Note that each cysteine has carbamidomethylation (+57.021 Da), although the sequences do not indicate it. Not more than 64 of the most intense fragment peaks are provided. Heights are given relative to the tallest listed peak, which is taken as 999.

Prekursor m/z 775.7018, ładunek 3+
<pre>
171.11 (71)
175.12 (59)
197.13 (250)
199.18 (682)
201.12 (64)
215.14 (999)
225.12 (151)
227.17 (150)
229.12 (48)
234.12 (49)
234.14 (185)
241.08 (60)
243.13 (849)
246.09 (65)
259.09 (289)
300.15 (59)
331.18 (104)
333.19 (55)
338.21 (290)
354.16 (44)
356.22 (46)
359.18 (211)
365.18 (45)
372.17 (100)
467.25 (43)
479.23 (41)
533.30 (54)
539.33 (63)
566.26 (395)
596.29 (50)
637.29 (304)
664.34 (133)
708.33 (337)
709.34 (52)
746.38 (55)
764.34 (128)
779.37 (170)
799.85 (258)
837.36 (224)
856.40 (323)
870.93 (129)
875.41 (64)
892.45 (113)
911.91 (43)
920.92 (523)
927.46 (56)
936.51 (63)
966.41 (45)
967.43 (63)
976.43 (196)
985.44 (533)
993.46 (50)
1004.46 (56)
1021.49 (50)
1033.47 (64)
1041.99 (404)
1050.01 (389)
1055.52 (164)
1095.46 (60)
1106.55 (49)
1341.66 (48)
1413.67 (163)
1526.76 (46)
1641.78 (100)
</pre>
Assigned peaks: 215.14 -> a2 | 243.13 -> b2 | 985.44 -> y17^2 | 920.92 -> y16^2 | 1041.99 -> y18^2 | 566.26 -> y5 | 708.33 -> y7 | 856.40 -> y15^2 | 637.29 -> y6 | 338.21 -> b3-H2O | 259.09 -> internal EE | 799.85 -> y14^2 | 976.43 -> y17-H2O^2 | 234.14 -> y2 | 225.12 -> b2-H2O | 764.34 -> y13^2 | 372.17 -> internal LEE | 246.09 -> internal NM | 1033.47 -> y18-NH3^2 | 936.51 -> b8-H2O | 1095.46 -> y10 | 241.08 -> internal EE-H2O | 596.29 -> b5-H2O | 1341.66 -> b11-H2O | 356.22 -> b3 | 966.41 -> y9 | 365.18 -> y3 | 354.16 -> internal LEE-H2O | 467.25 -> b4-H2O | 911.91 -> y16-H2O^2 | 479.23 -> y4
Ranking:
- ELLEEIARFEEEEAASNMSK [very strong, 99%]
Modifications: none
Elemental formula: C98H157N25O38S
Mass error: -0.3 ppm
Explained intensity: 63%
Protein match: Leucine zipper transcription factor-like protein 1 (TRIADDRAFT_53552, B3RPI2)
Position in protein: 110-129
Looks chimeric with: IIGGMIVDIDDKYIDMSIASR (3+), giving 175.12 -> y1 | 227.17 -> b2 | 333.19 -> y3 | 533.30 -> y5 | 664.34 -> y6 | 779.37 -> y7 | 892.45 -> y8 | 1055.52 -> y9 | 1413.67 -> y12 | 1641.78 -> y14

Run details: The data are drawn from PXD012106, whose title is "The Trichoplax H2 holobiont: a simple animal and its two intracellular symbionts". Sampled organism(s): Trichoplax sp. H2. Conditions of this sample: material: whole animals. Protease: trypsin. Data were collected with HCD fragmentation on Q Exactive.